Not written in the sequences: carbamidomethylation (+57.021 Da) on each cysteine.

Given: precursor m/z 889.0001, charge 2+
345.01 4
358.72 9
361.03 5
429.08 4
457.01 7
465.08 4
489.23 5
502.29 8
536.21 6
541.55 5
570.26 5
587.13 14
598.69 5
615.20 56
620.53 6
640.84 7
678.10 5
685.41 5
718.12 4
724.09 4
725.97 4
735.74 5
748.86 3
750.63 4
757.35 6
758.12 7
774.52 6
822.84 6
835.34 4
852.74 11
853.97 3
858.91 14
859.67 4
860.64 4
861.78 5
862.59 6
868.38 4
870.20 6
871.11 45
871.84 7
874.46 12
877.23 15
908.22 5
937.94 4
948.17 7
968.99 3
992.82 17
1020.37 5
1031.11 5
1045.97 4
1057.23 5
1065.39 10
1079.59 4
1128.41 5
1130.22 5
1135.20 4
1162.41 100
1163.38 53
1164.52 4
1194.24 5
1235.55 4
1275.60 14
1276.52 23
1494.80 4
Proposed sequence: YGPALLPGPVIYLFEK, probability 90%
Modified residues: none
Molecular formula: C89H133N17O21
Calculated monoisotopic mass: 1775.9862 Da
Precursor error: -0.3 ppm
Explained intensity: 41%
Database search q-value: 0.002
Source protein: Uncharacterized protein (KP509_09G022000, A0A8T2TYN5)
Position in protein: 110-125
Observed mass: 1775.986 Da
Order not shown by the fragments: Y1-L5, G8-Y12, L13-K16
Ion assignments: 361.03 (a4), 502.29 (b5), 536.21 (y4), 587.13 (a6), 615.20 (b6), 1065.39 (y9), 1162.41 (y10), 1163.38 (y10+i), 1275.60 (y11)

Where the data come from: The sample was taken from Ceratopteris richardii. Recorded for this sample: run type: fraction series; material: frond extract; extract: native extract, size exclusion chromatography. Enzymatic digestion was performed using trypsin. Run on Orbitrap Fusion. Low-resolution MS/MS; allow 0.5 m/z on fragment masses.